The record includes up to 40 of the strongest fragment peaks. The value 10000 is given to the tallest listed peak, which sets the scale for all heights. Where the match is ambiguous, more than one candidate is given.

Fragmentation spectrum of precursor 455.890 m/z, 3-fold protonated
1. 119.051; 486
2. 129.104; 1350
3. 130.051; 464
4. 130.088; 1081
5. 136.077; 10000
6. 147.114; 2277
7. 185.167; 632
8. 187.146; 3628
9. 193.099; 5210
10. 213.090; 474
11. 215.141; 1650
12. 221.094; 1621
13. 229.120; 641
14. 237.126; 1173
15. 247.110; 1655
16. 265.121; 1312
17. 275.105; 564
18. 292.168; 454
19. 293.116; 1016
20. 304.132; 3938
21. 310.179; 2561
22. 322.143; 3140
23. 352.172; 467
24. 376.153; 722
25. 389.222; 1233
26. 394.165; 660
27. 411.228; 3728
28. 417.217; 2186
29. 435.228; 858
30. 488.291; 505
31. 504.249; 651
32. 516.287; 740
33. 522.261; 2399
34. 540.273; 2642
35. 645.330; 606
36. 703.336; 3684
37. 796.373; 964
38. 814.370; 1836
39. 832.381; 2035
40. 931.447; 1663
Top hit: GYTLVEYETYK
Confidence: 90%
Not ruled out: none found
Modifications: none | Formula: C64H92N12O21 | Intensity explained: 93% | Bonds covered: 9 of 10 | Protein: RNA-binding protein 8A (RBM8A, Q9Y5S9) | Protein positions: 115-125 | Organism: Homo sapiens | Precursor neutral mass: 1364.648 Da | Residues the ladder does not order: G1-Y2
Assignments: 129.104 y1-H2O, 130.088 y1-NH3, 136.077 imm(Y), 147.114 y1, 187.146 TL-CO internal, 193.099 a2, 215.141 TL internal, 221.094 b2, 229.120 VE internal, 237.126 YT-CO internal, 247.110 YT-H2O internal, 265.121 YT internal, 275.105 EY-H2O internal, 292.168 y2-H2O, 293.116 EY internal, 304.132 b3-H2O, 310.179 y2, 322.143 b3, 352.172 y5++, 376.153 YET-H2O internal, 394.165 YET internal, 411.228 y3, 417.217 b4-H2O, 435.228 b4, 516.287 b5-H2O, 522.261 y4-H2O, 540.273 y4, 645.330 b6-H2O, 703.336 y5, 814.370 y6-H2O, 832.381 y6, 931.447 y7

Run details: The sample derives from Homo sapiens. Digestion was done with trypsin. For these spectra the fragmentation method was HCD.